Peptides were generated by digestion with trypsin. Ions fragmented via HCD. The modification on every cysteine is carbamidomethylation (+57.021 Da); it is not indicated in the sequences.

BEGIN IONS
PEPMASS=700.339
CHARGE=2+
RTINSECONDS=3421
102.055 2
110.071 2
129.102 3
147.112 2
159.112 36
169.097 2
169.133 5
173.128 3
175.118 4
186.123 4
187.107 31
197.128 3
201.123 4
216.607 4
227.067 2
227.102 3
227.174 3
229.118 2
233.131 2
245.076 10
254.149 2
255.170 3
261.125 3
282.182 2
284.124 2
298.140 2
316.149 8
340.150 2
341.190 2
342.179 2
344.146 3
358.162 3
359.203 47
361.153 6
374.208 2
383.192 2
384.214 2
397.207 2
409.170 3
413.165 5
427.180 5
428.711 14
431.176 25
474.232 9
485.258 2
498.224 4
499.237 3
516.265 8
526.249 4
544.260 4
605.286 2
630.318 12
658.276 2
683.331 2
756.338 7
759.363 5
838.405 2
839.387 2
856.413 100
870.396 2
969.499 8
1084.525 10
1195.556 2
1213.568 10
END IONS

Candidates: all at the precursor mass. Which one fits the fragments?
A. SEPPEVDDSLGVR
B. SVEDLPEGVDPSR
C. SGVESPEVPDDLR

B, namely SVEDLPEGVDPSR. b and y ions matched: 1 for A, 15 for B and 1 for C.

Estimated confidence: 99%
Identified fragments: 175.12 y1; 359.20 y3; 474.23 y4; 630.32 y6; 759.36 y7; 856.41 y8; 428.71 y8²⁺; 969.50 y9; 485.26 y9²⁺; 1084.53 y10; 1213.57 y11; 187.11 b2; 316.15 b3; 431.18 b4; 544.26 b5; 341.19 y3-H2O; 342.18 y3-NH3; 838.41 y8-H2O; 839.39 y8-NH3; 1195.56 y11-H2O; 169.10 b2-H2O; 298.14 b3-H2O; 413.17 b4-H2O; 526.25 b5-H2O; 159.11 a2; 516.27 a5; 201.12 internal VE-CO; 227.07 internal ED-H2O; 227.10 internal PE; 229.12 internal VE; 245.08 internal ED; 284.12 internal PEG; 340.15 internal EDL-H2O; 344.15 internal VED; 358.16 internal EDL; 383.19 internal PEGV; 397.21 internal LPEG; 102.06 imm. E